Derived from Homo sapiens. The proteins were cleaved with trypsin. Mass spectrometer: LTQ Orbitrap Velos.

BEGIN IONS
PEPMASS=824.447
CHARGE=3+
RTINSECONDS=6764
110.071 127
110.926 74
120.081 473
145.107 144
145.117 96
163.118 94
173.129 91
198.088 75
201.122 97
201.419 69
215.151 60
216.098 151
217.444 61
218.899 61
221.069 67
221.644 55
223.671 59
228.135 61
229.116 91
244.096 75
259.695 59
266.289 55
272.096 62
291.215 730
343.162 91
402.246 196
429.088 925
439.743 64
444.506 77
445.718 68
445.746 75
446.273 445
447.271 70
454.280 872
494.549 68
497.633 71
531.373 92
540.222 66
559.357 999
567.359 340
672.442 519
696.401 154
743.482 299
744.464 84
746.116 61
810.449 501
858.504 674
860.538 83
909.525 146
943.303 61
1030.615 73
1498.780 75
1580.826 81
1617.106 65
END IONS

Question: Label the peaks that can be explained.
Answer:
291.215	y1
454.280	y2
567.359	y3
696.401	y4
810.449	y5
909.525	y6
446.273	b3
559.357	b4
672.442	b5
743.482	b6
858.504	b7
173.129	internal TV-CO
198.088	internal NT-H2O
201.122	internal TV
216.098	internal NT
228.135	internal IN
229.116	internal DI
343.162	internal DIN
120.081	immonium F

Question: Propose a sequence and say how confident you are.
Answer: [+144.1021]-TTVLLADINDFNTVNEIYK[+144.1021] - very strong, 99%

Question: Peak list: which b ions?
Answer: b3, b4, b5, b6 and b7.

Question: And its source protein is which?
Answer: 2-iminobutanoate/2-iminopropanoate deaminase (RIDA, P52758), residues 79 to 97.

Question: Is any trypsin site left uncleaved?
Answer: There are none.

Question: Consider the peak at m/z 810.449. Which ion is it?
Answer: m/z 810.449, ion y5, the last 5 residues (NEIYK), charge 1+.